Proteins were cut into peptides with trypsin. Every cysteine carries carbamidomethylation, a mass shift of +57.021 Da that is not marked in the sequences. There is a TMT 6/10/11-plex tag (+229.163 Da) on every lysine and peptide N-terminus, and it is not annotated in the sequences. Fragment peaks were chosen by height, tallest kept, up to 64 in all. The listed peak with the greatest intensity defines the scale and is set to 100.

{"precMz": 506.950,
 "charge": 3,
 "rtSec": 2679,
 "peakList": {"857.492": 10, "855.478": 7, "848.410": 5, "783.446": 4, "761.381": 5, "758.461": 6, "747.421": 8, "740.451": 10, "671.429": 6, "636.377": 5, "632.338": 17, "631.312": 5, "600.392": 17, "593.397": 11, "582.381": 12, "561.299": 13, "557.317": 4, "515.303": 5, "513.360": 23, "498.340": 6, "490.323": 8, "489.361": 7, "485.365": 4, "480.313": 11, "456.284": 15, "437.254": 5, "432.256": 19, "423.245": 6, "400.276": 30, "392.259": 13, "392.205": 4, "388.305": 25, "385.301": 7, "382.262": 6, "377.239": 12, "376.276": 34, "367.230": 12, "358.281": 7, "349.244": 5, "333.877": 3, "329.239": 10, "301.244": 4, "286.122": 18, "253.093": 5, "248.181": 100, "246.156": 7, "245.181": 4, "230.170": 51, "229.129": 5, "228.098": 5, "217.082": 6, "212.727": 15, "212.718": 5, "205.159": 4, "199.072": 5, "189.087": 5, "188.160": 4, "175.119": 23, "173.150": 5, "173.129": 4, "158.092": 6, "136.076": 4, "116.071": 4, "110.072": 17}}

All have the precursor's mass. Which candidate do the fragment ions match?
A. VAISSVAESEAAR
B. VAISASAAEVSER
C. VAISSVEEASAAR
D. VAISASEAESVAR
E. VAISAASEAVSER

Candidate D: VAISASEAESVAR.

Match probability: 0.99
Annotation: [(158.092, "y1-NH3"), (175.119, "y1"), (229.129, "y2-NH3"), (230.170, "tag ion"), (246.156, "y2"), (301.244, "a1"), (329.239, "b1"), (382.262, "b2-H2O"), (400.276, "b2"), (432.256, "y4"), (485.365, "a3"), (513.360, "b3"), (561.299, "y5"), (582.381, "b4-H2O"), (600.392, "b4"), (632.338, "y6"), (671.429, "b5"), (740.451, "b6-H2O"), (758.461, "b6"), (761.381, "y7"), (848.410, "y8")]